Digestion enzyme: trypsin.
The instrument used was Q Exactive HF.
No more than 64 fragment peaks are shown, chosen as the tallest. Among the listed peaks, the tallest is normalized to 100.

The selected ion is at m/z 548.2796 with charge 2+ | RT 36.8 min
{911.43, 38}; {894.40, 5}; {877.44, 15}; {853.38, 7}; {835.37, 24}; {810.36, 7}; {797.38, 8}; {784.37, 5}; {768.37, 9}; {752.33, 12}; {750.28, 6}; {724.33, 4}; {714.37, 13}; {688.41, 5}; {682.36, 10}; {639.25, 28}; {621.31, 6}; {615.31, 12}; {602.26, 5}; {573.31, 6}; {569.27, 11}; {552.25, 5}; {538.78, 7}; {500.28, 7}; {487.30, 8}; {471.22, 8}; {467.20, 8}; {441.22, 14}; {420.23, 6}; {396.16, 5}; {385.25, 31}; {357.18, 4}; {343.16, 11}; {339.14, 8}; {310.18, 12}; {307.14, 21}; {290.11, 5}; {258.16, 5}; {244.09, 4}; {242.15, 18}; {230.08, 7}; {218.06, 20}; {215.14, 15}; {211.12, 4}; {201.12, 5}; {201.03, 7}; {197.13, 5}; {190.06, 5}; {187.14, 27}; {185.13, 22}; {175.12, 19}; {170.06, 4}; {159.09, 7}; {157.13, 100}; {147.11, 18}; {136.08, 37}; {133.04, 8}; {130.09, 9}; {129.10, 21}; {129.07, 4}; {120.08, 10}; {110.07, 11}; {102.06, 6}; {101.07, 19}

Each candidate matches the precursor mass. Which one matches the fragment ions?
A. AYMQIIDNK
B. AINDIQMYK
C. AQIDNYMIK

Which one? B, AINDIQMYK. The b and y ion matches total 1 for A, 8 for B and 1 for C.

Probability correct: 0.99
Peak assignments: 157.13 a2 | 911.43 y7 | 136.08 imm. Y | 185.13 b2 | 129.10 y1-H2O | 101.07 imm. Q | 147.11 y1 | 441.22 y3 | 310.18 y2 | 569.27 y4 | 343.16 IND internal | 682.36 y5 | 130.09 y1-NH3 | 768.37 b7-H2O | 471.22 NDIQ internal | 797.38 y6 | 894.40 y7-NH3 | 552.25 y4-NH3 | 357.18 DIQ internal